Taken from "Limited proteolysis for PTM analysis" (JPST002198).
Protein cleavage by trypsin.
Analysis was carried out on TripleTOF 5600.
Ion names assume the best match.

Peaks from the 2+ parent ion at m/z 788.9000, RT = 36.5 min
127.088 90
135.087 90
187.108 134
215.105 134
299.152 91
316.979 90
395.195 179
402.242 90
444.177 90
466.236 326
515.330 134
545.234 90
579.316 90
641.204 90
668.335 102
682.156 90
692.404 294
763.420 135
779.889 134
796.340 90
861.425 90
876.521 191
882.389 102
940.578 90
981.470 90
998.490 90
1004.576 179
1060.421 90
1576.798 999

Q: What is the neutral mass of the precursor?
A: A neutral mass of 1575.785 Da follows from (m/z − 1.00728) × 2.

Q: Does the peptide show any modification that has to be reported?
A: Yes. Modification(s): oxidation on M13.

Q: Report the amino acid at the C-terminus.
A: Lysine, written K.

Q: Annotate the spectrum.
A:
395.195 → y3 +TM(ox)K
466.236 → y4 +A
579.316 → y5 +I
692.404 → y6 +L
876.521 → y8 +LA
1004.576 → y9 +Q
215.105 → b2 +DV
444.177 → b4 +ND
998.490 → b9
796.340 → b7-H2O
981.470 → b9-NH3
187.108 → a2
779.889 → p-H2O++
1576.798 → p

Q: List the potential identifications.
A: DVNDEQLALIATM(ox)K
Estimated probability: 0.99
Runners-up: none

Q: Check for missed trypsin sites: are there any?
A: Zero missed sites.

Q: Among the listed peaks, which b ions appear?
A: b2, b4 and b9.

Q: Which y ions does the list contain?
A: y3, y4, y5, y6, y8 and y9.

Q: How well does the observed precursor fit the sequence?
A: The deviation from the calculated m/z of 788.8980 is +2.6 ppm.